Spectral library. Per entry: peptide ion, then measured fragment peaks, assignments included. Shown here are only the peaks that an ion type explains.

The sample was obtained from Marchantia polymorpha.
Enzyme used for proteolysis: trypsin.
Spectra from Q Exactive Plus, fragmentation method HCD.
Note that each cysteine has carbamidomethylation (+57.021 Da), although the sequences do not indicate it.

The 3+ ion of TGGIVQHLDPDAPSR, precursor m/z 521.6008
101.071|0.23 [Imm-Q]
110.071|1.00 [Imm-H]
131.081|0.32 [a_2]
159.076|0.53 [b_2]
175.119|0.40 [y_1]
216.097|0.32 [b_3]
430.240|0.63 [y_4]
617.812|0.22 [y_11²⁺]
642.320|0.69 [y_6]
757.347|0.25 [y_7]
P(correct): 99%